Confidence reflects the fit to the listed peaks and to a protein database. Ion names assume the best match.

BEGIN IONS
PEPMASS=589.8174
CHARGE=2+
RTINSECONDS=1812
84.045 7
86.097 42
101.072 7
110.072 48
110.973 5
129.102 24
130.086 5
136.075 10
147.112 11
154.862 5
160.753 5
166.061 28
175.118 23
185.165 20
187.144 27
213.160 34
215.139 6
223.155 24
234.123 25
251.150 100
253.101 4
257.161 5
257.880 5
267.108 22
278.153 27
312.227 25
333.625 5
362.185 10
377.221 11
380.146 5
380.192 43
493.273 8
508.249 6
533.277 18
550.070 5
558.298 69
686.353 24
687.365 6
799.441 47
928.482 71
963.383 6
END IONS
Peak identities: 175.118 y1 +R; 558.298 y6; 686.353 y7 +Q; 799.441 y8 +L; 928.482 y9 +E; 533.277 y10²⁺ +H; 251.150 b2 +LH; 380.192 b3 +E; 493.273 b4 +L; 362.185 b3-H2O; 223.155 a2; 267.108 int HE; 508.249 int HELQ; 84.045 immonium E-H2O; 86.097 immonium L/I; 101.072 immonium Q; 110.072 immonium H; 687.365 y7 isotope
Peptide candidates: {"LHELQPAAGSR": "99%"}
Mods: none; Error: -0.1 ppm; Bond coverage: 6 of 10; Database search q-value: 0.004; Neutral mass: 1177.620 Da

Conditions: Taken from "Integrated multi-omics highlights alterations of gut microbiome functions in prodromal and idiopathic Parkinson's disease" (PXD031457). Sample conditions: organism: human gut metagenome; material: feces. The peptides come from proteins digested with trypsin. The instrument was Q Exactive HF.